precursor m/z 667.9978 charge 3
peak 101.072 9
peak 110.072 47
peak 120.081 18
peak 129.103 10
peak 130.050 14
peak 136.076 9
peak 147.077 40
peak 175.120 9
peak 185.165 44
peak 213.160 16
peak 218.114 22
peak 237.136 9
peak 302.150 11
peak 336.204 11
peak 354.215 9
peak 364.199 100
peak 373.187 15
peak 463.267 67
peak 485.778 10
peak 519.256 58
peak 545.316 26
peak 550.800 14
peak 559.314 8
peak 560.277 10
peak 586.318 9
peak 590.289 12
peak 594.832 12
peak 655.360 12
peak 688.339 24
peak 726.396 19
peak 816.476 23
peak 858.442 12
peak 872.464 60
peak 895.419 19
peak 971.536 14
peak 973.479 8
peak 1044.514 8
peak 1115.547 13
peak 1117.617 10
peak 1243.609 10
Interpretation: IVFDFHQAADGIQEQQR, 0.99
PTMs: none | Elemental formula: C88H132N26O28 | Share of listed intensity explained: 29% | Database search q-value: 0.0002 | Observed mass: 2000.972 Da | Residues whose order the peaks leave open: I1-V2, F3-H6, G11-I12, E14-Q16
Ions assigned:
- 175.120: y1
- 560.277: y4
- 688.339: y5
- 858.442: y7
- 973.479: y8
- 1044.514: y9
- 1115.547: y10
- 1243.609: y11
- 895.419: y15²⁺
- 213.160: b2
- 185.165: a2
- 101.072: imm(Q)
- 110.072: imm(H)
- 120.081: imm(F)

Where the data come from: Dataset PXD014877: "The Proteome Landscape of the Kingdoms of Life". The sample: organism: Gallus gallus; fraction: high-pH fraction 7. The proteins were cleaved with trypsin. Fragment spectra were generated by HCD and measured on Q Exactive.